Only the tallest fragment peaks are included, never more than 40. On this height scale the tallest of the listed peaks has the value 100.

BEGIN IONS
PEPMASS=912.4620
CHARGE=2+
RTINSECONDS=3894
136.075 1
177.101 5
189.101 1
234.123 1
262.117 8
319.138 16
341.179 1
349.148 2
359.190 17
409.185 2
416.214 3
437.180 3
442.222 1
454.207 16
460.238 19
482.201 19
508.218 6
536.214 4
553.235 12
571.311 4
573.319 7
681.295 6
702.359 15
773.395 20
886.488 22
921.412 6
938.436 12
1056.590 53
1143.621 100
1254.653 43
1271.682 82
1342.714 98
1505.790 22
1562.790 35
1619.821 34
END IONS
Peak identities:
- 359.190: y3 +PDK
- 460.238: y4 +T
- 573.319: y5 +I
- 702.359: y6 +E
- 773.395: y7 +A
- 886.488: y8 +L
- 1056.590: y10 +GL
- 1143.621: y11 +S
- 1271.682: y12 +Q
- 1342.714: y13 +A
- 1505.790: y14 +Y
- 1619.821: y16 +GG
- 262.117: b2 +(+57.02)-FG
- 319.138: b3 +G
- 482.201: b4 +Y
- 553.235: b5 +A
- 681.295: b6 +Q
- 938.436: b9 +SGL
- 1562.790: b15
- 341.179: y3-H2O
- 442.222: y4-H2O
- 1254.653: y12-NH3
- 921.412: b9-NH3
- 177.101: a1
- 234.123: a2
- 454.207: a4
- 349.148: int GGYA
- 136.075: immonium Y
Top hit: (+57.02)-FGGYAQSGLLAEITPDK
Confidence: more likely than not
Neutral mass: 1822.909 Da

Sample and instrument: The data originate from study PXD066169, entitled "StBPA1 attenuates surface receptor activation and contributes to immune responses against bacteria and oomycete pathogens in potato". Species of origin: Solanum tuberosum. Experimental condition: material: recombinant protein (GST-StBPA) in vitro kinase reaction; treatment: MBP-StBAK1 kinase domain. The peptides result from digestion with trypsin. Instrument of acquisition: Q Exactive.